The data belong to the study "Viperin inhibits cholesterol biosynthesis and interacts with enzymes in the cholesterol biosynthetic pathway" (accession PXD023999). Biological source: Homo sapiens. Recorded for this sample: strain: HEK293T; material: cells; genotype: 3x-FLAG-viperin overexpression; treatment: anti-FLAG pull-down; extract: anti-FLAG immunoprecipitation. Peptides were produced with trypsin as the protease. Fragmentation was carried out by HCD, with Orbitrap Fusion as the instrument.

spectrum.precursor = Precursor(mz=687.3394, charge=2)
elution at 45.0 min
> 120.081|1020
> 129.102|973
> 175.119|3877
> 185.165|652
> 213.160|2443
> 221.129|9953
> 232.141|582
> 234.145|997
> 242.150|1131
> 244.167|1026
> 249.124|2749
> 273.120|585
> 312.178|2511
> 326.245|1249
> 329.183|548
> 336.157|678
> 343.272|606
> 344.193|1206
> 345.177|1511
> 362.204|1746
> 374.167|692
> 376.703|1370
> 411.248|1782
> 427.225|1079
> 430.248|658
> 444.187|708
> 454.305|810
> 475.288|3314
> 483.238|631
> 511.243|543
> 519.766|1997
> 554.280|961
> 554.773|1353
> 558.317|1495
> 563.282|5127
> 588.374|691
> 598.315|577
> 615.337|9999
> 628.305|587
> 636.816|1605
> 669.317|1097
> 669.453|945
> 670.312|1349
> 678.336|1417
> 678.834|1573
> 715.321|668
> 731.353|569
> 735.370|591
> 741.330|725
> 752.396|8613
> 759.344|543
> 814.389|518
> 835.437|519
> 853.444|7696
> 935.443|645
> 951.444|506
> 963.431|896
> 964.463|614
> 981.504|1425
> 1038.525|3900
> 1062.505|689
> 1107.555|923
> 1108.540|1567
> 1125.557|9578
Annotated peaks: 175.119 is y1+ +R | 312.178 is y2+ +H | 411.248 is y3+ +V | 558.317 is y4+ +F | 615.337 is y5+ +G | 752.396 is y6+ +H | 376.703 is y6++ | 853.444 is y7+ +T | 427.225 is y7++ | 981.504 is y8+ +Q | 1038.525 is y9+ +G | 519.766 is y9++ | 1125.557 is y10+ +S | 563.282 is y10++ | 636.816 is y11++ +F | 249.124 is b2+ +TF | 336.157 is b3+ +S | 759.344 is b7+ | 963.431 is b9+ +GF | 1062.505 is b10+ +V | 598.315 is y5-NH3+ | 735.370 is y6-NH3+ | 835.437 is y7-H2O+ | 1107.555 is y10-H2O+ | 1108.540 is y10-NH3+ | 554.280 is y10-H2O++ | 554.773 is y10-NH3++ | 628.305 is y11-NH3++ | 741.330 is b7-H2O+ | 221.129 is a2+ | 731.353 is a7+ | 935.443 is a9+ | 678.336 is prec-H2O++ | 273.120 is int SGQ | 374.167 is int SGQT | 120.081 is immonium F | 678.834 is prec-H2O++ 13C
Plausible peptides:
1. TFSGQTHGFVHR [0.99]
Theoretical neutral mass: 1372.6636 Da | Precursor error: +0.4 ppm | Intensity explained: 77% | Bond coverage: 11 of 11 | From protein: Carboxymethylenebutenolidase homolog (CMBL, Q96DG6) | Species: Homo sapiens | Precursor neutral mass: 1372.664 Da | Stretches of unproven order: none